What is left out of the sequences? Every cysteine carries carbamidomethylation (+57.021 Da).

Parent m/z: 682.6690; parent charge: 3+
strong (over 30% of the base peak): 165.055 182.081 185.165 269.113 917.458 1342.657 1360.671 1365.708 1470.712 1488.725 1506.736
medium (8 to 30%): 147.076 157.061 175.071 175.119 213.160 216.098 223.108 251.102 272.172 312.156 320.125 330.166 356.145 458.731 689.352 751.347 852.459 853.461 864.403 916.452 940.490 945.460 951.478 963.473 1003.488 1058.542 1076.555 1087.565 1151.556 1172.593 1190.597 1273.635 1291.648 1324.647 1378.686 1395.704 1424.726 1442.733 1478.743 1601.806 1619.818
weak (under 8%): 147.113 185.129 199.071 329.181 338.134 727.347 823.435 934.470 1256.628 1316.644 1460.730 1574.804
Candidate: ESLIM(ox)HHVLNTSQLASSY
Confidence: 0.98
Modified residues: oxidation on M5
Monoisotopic mass: 2044.9888 Da
Cleavages seen: 13 of 17
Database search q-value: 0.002
Precursor neutral mass: 2044.985 Da
Order not shown by the fragments: E1-L3, I4-H6
Fragment ions:
  182.081 y1
  1488.725 b13-H2O
  1506.736 b13
  269.113 y2
  1360.671 b12-H2O
  185.165 int VL-CO
  1273.635 b11-H2O
  1190.597 b10
  1076.555 b9
  1378.686 b12
  213.160 int VL
  1619.818 b14
  1291.648 b11
  251.102 y2-H2O
  175.071 int SS
  963.473 b8
  1172.593 b10-H2O
  1601.806 b14-H2O
  1058.542 b9-H2O
  216.098 int NT
  945.460 b8-H2O
  1442.733 b13-CH4SO
  147.076 int SS-CO
  356.145 y3
  864.403 b7
  1478.743 a13
  330.166 b3
  157.061 int SS-H2O
  312.156 b3-H2O
  338.134 y3-H2O
  329.181 int LNT
  199.071 b2-H2O
  185.129 int LA
  727.347 b6

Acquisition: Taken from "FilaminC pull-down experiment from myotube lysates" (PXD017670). Species listed for the study: Homo sapiens and Mus musculus. Digestion: trypsin. Spectrometer: Q Exactive. Fragment m/z values are singly charged equivalents where a charge could be assigned, and as recorded otherwise.